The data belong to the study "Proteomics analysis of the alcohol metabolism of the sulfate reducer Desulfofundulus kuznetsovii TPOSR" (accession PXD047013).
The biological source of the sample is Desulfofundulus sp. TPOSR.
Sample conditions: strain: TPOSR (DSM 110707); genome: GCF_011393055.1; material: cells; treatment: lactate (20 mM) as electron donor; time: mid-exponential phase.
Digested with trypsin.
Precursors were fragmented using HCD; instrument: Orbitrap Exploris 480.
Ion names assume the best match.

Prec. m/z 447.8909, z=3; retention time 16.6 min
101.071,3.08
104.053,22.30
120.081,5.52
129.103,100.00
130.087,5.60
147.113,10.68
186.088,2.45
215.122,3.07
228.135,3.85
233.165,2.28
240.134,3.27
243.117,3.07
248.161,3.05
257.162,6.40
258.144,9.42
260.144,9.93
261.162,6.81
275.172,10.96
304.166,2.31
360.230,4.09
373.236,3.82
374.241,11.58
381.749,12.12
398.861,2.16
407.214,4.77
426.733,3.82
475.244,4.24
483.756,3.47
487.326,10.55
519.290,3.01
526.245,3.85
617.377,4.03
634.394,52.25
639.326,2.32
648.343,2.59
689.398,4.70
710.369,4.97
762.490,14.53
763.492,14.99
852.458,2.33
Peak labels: 519.290 [y4]; 689.398 [y6]; 852.458 [y7]; 426.733 [y7^2]; 483.756 [y8^2]; 475.244 [y8-NH3^2]; 120.081 [imm F]
Proposed sequence: NNFNYGLDKTR [0.90]
Calculated monoisotopic mass: 1340.6473 Da
Explained intensity: 7%
Cleavages seen: 4 of 10
Order not fixed by the main ion series: N1-F3, G6-L7, D8-R11
Likely also present: MKFLVQK/2 at m/z 447.27, with 147.113 [y1]; 260.144 [b2]; 275.172 [y2]; 374.241 [y3]; 407.214 [b3]; 487.326 [y4]; 634.394 [y5]; 762.490 [y6]